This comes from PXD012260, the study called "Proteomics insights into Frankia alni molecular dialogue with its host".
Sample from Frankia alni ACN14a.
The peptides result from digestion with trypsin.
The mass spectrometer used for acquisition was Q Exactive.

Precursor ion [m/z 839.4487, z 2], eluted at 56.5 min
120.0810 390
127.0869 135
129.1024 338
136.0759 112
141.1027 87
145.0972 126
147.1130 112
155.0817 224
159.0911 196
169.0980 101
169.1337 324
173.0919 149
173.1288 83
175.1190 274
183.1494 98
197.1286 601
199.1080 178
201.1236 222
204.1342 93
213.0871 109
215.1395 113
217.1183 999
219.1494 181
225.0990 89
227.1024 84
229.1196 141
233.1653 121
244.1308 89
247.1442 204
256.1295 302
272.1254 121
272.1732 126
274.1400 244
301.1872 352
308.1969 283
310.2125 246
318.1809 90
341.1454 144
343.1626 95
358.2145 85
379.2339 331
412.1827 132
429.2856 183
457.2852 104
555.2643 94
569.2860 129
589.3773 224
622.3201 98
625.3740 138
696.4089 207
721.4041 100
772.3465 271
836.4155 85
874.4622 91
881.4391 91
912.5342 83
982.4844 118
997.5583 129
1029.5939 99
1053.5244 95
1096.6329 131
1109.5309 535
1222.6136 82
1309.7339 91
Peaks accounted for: 217.1183 [y2], 274.1400 [y3], 772.3465 [y8], 982.4844 [y10], 1053.5244 [y11], 247.1442 [b2], 318.1809 [b3], 625.3740 [b6], 696.4089 [b7], 199.1080 [y2-H2O], 256.1295 [y3-H2O], 343.1626 [y4-H2O], 219.1494 [a2], 308.1969 [internal-PPI], 341.1454 [internal-PEN], 379.2339 [internal-APPI], 412.1827 [internal-PENA], 622.3201 [internal-PLPENA], 120.0810 [imm(F)]
Possible identities:
  FVAPPIAPLPENASGPT | 90%
Mods: none
Mass error: +3.3 ppm
Share of listed intensity explained: 38%
Protein: Transcriptional regulatory protein glnR (FRAAL0936, Q0RS63)
Protein positions: 215-231
Residues whose order the peaks leave open: F1-V2, P4-I6, P8-L9, P10-S14, P16-T17